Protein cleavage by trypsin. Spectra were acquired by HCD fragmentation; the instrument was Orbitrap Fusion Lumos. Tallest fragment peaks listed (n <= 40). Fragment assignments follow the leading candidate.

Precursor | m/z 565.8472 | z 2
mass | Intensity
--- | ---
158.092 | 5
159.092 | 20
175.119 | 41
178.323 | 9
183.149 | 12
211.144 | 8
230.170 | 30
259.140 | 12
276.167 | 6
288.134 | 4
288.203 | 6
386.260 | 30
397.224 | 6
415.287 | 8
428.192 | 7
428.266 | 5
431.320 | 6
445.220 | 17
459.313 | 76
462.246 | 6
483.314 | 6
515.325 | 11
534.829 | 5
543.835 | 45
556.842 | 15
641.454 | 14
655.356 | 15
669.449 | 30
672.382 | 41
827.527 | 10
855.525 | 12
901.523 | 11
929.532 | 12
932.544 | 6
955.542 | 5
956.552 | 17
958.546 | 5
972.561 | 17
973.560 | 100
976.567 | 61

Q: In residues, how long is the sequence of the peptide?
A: It has 7 residues.

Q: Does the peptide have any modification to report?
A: Yes, as follows: a TMT 6/10/11-plex tag on K2.

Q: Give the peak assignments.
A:
158.092 → y1-NH3
159.092 → immonium W
175.119 → y1
183.149 → internal-PI-CO
211.144 → internal-PI
230.170 → intact tag
259.140 → y2-NH3
276.167 → y2
288.134 → internal-WT
397.224 → internal-PIW
428.266 → b5++
431.320 → a2
445.220 → y3-NH3
459.313 → b2
462.246 → y3
515.325 → y6++
556.842 → precursor-H2O++
641.454 → a4
655.356 → y5-NH3
669.449 → b4
672.382 → y5
855.525 → b5

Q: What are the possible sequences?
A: TK(+229.16)PIWTR (confidence 0.98)

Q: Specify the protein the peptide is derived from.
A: Heat shock protein HSP 90-alpha A2 (HSP90AA2P, Q14568), residues 292 to 298 (other genes whose proteins hold it: 5).

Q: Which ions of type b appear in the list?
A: b2, b4 and b5.